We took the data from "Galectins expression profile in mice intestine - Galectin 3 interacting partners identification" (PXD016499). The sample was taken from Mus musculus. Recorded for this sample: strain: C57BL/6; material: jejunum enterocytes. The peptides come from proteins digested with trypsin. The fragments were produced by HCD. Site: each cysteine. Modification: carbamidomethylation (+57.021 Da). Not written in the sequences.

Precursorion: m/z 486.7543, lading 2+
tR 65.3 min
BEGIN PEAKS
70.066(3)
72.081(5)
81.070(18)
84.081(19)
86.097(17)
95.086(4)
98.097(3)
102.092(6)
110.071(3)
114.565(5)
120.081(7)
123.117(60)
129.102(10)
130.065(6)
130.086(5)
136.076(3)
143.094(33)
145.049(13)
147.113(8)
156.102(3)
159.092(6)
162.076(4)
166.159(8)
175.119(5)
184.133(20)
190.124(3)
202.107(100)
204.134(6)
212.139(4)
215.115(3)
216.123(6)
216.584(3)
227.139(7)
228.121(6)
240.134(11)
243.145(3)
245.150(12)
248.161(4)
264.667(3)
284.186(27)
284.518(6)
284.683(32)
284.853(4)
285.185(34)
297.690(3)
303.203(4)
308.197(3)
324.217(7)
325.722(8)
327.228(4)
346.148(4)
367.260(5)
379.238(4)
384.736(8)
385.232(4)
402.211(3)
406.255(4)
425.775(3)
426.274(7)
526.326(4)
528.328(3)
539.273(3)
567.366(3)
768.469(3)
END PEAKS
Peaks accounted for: 147.113 (y1+ +K), 248.161 (y2+ +T), 240.134 (b2+ +[Gln->pyro-Glu]-QK), 129.102 (y1-H2O+), 130.086 (y1-NH3+), 212.139 (a2+), 84.081 (immonium K-NH3), 86.097 (immonium L/I)
Sequences that fit: {"[Gln->pyro-Glu]-QKIEDQTK": "90%"}
Molecular formula: C41H69N11O16 | Share of listed intensity explained: 12% | Source protein: Runt-related transcription factor 3 (Runx3, Q64131) | Position in protein: 186-193 | Organism: Mus musculus